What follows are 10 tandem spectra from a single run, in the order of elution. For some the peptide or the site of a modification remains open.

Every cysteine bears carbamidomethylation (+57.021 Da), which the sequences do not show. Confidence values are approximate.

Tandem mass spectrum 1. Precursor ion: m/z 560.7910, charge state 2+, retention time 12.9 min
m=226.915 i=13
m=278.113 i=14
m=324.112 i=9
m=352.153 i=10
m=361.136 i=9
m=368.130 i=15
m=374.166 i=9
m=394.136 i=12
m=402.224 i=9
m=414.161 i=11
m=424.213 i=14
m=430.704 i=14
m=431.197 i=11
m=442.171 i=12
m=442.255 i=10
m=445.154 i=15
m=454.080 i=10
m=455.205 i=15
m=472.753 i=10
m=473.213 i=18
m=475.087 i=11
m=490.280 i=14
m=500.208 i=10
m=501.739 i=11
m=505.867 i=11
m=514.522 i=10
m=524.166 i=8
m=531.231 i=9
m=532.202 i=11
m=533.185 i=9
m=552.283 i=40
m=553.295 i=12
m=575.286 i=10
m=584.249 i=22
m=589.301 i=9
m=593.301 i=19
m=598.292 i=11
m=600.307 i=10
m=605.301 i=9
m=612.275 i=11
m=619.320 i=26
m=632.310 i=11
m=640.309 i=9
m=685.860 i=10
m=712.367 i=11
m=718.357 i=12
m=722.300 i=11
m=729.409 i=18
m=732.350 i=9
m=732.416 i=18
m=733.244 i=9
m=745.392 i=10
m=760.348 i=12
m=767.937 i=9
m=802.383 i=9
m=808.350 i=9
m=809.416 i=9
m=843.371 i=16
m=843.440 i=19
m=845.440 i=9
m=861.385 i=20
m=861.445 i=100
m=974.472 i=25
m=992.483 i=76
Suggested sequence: KMELEETIK
Estimated probability: 0.99
Mods: none
Molecular formula: C48H85N11O17S
Precursor error: -15.3 ppm
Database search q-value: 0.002
Residues whose order the peaks leave open: E3-L4
Marked peaks:
490.28 y4
619.32 y5
861.45 y7
992.48 y8
760.35 b6
861.39 b7
431.20 b7^2
974.47 b8
843.44 y7-18
843.37 b7-18
732.35 a6
552.28 prec-17^2

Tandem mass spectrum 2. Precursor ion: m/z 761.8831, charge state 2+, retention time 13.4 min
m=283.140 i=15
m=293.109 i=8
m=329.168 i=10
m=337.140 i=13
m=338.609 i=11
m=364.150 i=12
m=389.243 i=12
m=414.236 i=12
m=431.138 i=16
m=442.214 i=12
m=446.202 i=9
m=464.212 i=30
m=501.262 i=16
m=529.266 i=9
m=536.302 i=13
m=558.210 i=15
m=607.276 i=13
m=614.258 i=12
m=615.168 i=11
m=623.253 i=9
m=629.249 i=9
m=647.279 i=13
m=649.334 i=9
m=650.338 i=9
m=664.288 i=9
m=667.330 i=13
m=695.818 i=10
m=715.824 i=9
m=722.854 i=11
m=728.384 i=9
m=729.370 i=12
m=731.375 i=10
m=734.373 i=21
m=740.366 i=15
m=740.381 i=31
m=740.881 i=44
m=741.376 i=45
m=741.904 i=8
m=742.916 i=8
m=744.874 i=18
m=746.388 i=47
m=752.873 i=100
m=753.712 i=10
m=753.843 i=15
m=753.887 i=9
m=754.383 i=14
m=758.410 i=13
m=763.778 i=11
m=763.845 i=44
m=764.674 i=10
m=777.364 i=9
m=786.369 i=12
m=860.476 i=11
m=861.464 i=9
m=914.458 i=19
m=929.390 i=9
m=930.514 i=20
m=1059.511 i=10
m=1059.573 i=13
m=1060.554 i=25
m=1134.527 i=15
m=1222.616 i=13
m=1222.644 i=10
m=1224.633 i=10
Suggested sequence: EK[Carbamyl]YEAIVEENKK
Estimated probability: 0.60
Alternatives: [Carbamyl]-EKYEAIVEENKK (prob. 0.25)
Marked peaks (best match):
930.51 y8
1059.57 y9
1222.64 y10
464.21 b3
664.29 b5
777.36 b6
1134.53 b9
501.26 y4-17
728.38 y6-18
729.37 y6-17
283.14 b2-18
446.20 b3-18
647.28 b5-17
752.87 prec-18^2
364.15 internal YEA

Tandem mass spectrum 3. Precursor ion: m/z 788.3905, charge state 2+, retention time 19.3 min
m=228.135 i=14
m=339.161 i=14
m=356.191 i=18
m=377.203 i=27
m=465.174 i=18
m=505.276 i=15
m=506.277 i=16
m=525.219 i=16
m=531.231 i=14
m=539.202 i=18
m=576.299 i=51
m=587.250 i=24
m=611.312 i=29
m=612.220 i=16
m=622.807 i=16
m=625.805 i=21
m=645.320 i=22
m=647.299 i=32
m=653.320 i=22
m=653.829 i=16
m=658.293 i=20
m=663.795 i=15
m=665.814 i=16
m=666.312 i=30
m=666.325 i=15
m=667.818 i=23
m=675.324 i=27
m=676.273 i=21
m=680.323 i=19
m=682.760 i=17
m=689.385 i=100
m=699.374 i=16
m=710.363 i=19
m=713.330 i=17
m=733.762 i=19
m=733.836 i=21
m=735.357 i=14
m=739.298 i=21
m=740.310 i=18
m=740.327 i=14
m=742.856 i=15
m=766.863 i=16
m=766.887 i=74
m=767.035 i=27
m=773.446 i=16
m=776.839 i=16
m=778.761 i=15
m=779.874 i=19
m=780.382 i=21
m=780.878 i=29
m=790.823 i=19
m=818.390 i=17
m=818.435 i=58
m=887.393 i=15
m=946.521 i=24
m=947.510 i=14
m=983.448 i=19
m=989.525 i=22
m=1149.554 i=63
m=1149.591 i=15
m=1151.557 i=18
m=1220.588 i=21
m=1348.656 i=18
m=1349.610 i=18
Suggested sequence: NIQACK[Carbamyl]ELAQTTR
Estimated probability: 0.90
Mods: carbamylation on K6
Molecular formula: C63H110N22O23S
Precursor error: -10.8 ppm
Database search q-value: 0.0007
Residues whose order the peaks leave open: N1-I2, T11-R13
Marked peaks:
377.20 y3
505.28 y4
576.30 y5
689.39 y6
818.44 y7
989.53 y8
1149.55 y9
1220.59 y10
1348.66 y11
228.14 b2
356.19 b3
587.25 b5
887.39 b7
665.81 y11-18^2
666.33 y11-17^2
339.16 b3-17
740.33 b6-18
983.45 b8-17
779.87 prec-17^2
531.23 internal QACK[Carbamyl]
780.38 prec-17^2 M+1
780.88 prec-17^2 M+2

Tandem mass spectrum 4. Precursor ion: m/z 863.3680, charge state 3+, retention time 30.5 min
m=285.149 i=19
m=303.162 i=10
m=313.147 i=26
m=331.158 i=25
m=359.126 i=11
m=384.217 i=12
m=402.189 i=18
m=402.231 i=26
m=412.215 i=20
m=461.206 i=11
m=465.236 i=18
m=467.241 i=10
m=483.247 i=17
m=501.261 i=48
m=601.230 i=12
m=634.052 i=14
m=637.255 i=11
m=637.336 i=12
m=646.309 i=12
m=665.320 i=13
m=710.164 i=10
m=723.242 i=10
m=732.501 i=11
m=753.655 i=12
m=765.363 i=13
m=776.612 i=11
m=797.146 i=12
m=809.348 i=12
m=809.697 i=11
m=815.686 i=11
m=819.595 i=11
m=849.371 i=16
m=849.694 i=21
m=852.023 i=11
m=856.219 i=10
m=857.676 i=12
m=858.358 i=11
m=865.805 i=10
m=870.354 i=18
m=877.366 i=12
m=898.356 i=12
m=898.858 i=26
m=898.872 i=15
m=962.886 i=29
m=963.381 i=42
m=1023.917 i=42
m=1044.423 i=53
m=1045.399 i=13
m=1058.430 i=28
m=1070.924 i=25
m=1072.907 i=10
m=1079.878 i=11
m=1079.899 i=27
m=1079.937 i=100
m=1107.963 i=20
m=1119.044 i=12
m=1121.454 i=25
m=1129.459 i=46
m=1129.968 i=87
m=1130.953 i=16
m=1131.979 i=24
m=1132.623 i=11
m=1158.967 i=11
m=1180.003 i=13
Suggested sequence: GSSVVAYEGQSWHDYCFHCKK[Carbamyl]
Estimated probability: 0.20
Alternatives: GSSVVAYEGQSWHDYCFHCK[Carbamyl]K (prob. 0.15)
Marked peaks (best match):
962.89 y14^2
1044.42 y15^2
1079.94 y16^2
1129.46 y17^2
331.16 b4
501.26 b6
1070.92 y16-18^2
313.15 b4-18
412.22 b5-18
483.25 b6-18
646.31 b7-18
303.16 a4
963.38 y14^2 M+1
1129.97 y17^2 M+1

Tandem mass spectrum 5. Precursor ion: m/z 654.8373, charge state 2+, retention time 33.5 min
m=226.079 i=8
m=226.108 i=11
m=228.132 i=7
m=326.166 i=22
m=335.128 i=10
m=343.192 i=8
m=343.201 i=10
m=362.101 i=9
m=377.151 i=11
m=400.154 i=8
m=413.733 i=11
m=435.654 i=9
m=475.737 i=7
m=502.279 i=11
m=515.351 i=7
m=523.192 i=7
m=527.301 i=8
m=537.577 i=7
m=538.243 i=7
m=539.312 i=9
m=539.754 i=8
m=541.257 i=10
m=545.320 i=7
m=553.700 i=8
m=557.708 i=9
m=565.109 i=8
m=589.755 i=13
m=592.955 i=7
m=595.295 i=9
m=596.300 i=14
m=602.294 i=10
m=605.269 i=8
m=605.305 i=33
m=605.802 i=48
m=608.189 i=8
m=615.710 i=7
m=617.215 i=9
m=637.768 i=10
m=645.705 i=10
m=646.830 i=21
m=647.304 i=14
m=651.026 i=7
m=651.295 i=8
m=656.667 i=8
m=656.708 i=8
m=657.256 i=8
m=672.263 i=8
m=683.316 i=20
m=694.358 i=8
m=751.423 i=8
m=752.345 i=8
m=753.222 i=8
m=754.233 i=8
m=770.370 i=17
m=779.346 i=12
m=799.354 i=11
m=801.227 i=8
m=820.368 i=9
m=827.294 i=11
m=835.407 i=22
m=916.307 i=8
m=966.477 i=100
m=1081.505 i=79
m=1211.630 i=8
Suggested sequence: VKDPVEDELHK
Estimated probability: 0.60
Marked peaks:
770.37 y6
966.48 y8
1081.51 y9
541.26 y9^2
605.31 y10^2
343.20 b3
539.31 b5
752.35 y6-18
596.30 y10-18^2
326.17 b3-17
683.32 internal PVEDEL
605.80 y10^2 M+1

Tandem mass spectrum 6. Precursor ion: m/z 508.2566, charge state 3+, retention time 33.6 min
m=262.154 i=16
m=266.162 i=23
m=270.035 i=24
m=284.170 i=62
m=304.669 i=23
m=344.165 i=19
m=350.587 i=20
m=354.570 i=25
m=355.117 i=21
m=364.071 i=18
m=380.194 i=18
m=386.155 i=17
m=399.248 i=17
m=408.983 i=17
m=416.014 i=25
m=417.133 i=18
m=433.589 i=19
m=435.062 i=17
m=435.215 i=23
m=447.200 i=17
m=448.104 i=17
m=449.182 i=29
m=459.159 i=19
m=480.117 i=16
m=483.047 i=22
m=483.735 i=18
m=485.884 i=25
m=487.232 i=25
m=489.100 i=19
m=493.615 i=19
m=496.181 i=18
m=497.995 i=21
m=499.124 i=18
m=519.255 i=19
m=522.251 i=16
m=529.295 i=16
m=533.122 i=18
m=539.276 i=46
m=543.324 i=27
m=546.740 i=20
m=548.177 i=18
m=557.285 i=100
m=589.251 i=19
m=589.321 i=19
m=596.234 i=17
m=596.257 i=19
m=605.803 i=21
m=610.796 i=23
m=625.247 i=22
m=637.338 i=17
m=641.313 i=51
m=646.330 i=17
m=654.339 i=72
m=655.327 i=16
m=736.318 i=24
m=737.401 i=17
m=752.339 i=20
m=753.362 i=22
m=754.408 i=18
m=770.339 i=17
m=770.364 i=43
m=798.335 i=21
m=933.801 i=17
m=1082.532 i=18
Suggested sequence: DVVKDPVEDELHK
Estimated probability: 0.80
Marked peaks:
284.17 y2
641.31 y5
770.36 y6
435.22 y7^2
483.74 y8^2
557.29 b5
654.34 b6
752.34 y6-18
646.33 y11-17^2
539.28 b5-18
529.30 a5

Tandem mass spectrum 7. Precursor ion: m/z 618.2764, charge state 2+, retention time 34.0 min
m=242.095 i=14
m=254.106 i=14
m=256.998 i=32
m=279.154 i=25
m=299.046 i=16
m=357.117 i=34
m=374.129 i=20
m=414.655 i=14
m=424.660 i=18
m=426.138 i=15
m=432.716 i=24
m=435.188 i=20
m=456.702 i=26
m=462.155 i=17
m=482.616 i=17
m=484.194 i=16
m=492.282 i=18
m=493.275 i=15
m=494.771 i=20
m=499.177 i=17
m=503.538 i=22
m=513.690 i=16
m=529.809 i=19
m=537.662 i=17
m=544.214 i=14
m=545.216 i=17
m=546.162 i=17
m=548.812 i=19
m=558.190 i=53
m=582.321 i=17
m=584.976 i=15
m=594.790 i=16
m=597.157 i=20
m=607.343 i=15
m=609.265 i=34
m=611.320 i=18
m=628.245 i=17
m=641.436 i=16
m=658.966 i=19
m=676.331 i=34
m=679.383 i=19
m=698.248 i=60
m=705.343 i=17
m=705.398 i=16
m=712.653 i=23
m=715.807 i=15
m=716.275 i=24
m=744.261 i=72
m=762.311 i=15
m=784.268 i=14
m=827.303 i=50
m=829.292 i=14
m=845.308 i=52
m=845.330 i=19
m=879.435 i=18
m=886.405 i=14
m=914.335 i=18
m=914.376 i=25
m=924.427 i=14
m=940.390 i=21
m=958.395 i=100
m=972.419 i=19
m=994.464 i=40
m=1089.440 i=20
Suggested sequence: not identified

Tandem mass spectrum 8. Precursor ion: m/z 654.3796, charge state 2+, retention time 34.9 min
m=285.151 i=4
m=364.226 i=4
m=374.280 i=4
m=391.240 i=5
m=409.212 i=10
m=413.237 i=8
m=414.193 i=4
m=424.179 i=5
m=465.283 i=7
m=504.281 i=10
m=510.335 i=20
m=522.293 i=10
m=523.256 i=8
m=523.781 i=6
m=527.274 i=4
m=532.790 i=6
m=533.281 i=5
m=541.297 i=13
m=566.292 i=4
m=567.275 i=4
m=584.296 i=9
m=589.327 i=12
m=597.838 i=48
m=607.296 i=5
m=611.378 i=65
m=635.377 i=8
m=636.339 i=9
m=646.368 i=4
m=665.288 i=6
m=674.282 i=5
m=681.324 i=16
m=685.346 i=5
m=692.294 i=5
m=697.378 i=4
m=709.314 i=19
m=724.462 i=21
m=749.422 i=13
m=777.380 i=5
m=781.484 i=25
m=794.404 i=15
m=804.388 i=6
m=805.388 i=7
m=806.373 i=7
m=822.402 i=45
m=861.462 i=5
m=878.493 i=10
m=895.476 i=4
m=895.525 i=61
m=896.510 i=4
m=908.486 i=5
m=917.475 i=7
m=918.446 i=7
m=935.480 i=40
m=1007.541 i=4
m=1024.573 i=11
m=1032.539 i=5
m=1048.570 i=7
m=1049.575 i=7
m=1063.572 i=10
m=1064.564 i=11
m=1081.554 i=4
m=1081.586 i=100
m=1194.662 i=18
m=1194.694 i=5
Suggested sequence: ILGENGITHLIK
Estimated probability: 0.99
Mods: none
Molecular formula: C59H102N16O17
Precursor error: -12.4 ppm
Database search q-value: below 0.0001
Residues whose order the peaks leave open: I11-K12
Marked peaks:
510.34 y4
611.38 y5
724.46 y6
781.48 y7
391.24 y7^2
895.53 y8
1024.57 y9
1081.59 y10
541.30 y10^2
1194.66 y11
597.84 y11^2
413.24 b4
527.27 b5
584.30 b6
697.38 b7
935.48 b9
1048.57 b10
878.49 y8-17
1007.54 y9-17
1063.57 y10-18
1064.56 y10-17
532.79 y10-17^2
589.33 y11-17^2
566.29 b6-18
567.28 b6-17
917.48 b9-18
918.45 b9-17
285.15 internal NGI
409.21 internal GITH
414.19 internal LGEN
1049.58 b10 M+1

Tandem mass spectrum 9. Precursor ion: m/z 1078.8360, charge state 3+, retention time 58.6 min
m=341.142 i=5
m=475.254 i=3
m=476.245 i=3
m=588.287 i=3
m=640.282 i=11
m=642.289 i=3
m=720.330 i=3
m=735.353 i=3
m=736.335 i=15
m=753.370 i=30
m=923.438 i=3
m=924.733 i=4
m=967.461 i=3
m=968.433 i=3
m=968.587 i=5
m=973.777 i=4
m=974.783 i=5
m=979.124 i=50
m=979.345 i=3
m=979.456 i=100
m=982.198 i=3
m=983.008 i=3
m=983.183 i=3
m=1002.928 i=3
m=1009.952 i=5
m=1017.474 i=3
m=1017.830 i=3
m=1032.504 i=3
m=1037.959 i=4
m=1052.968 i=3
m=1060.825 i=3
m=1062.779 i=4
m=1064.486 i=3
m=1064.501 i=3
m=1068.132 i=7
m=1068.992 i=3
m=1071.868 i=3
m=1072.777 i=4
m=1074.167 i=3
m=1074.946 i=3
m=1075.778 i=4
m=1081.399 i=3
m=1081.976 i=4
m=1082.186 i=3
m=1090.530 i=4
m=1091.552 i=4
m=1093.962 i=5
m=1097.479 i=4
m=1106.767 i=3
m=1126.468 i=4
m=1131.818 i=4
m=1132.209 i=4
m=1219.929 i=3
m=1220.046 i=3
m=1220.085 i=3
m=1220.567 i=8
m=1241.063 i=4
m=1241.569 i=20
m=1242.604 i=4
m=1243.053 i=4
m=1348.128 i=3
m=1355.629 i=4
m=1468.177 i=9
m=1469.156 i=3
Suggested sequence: DAIPENLPPLTADFAEDKDVCKNYQEAK[Carbamyl]
Estimated probability: 0.25
Alternatives: DAIPENLPPLTADFAEDKDVCK[Carbamyl]NYQEAK (prob. 0.10)
Marked peaks (best match):
1241.57 y21^2
1468.18 y25^2
979.12 y25^3
640.28 b6
753.37 b7
1220.57 b22^2
735.35 b7-18
979.46 y25^3 M+1

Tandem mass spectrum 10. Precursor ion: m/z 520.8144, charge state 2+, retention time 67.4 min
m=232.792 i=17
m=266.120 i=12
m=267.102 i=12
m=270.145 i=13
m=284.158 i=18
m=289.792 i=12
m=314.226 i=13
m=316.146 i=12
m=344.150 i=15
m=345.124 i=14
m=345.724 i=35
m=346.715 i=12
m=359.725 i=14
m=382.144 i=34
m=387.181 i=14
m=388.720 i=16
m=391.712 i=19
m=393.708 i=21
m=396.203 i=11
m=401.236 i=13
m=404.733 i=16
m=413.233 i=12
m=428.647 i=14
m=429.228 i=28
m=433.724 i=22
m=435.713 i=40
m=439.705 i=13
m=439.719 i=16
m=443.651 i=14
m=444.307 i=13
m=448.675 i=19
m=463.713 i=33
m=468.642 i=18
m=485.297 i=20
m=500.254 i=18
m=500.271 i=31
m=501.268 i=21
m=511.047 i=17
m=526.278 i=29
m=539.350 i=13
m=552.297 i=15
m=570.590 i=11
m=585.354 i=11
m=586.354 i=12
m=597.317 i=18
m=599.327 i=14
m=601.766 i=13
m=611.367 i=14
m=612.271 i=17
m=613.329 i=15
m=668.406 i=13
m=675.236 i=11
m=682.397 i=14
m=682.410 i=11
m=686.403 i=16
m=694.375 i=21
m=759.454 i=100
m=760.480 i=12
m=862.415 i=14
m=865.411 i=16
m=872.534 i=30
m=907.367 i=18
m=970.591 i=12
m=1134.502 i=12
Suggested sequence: APISDIIAIK
Estimated probability: 0.65
Marked peaks:
759.45 y7
872.53 y8
485.30 y9^2
597.32 b6

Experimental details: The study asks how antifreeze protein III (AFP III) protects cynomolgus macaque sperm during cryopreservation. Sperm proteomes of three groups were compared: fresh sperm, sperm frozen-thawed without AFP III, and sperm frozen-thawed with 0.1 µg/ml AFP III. Experimental condition: organism: Macaca fascicularis; material: sperm. The peptides result from digestion with trypsin. Run on timsTOF Pro.